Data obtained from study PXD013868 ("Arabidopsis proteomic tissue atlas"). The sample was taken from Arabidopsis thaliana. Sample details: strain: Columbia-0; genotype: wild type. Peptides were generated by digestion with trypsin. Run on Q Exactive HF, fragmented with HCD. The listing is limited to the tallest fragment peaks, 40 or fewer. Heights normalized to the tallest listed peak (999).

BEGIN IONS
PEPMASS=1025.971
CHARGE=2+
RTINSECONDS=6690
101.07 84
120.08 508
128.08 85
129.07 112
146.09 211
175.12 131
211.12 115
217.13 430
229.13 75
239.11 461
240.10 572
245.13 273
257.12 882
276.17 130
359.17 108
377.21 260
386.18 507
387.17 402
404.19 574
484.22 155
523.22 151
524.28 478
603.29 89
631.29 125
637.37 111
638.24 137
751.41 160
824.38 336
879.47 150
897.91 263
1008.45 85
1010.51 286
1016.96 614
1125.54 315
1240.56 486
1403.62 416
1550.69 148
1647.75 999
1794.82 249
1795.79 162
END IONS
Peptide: QQFPFYDDMQNIFTTR (confidence 0.99)
Formula: C93H131N23O28S; Monoisotopic mass: 2049.9255 Da; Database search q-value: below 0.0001; Precursor neutral mass: 2049.927 Da; Order not fixed by the main ion series: none
Fragment assignments: 101.07 a1, 120.08 imm(F), 175.12 y1, 217.13 FP-CO internal, 229.13 a2, 239.11 b2-H2O, 240.10 b2-NH3, 245.13 FP internal, 257.12 b2, 276.17 y2, 377.21 y3, 386.18 b3-H2O, 387.17 b3-NH3, 404.19 b3, 484.22 b4-NH3, 523.22 PFYD internal, 524.28 y4, 631.29 b5-NH3, 637.37 y5, 638.24 PFYDD internal, 751.41 y6, 824.38 y13^2, 879.47 y7, 897.91 y14^2, 1010.51 y8, 1016.96 precursor-H2O^2, 1125.54 y9, 1240.56 y10, 1403.62 y11, 1550.69 y12, 1647.75 y13, 1794.82 y14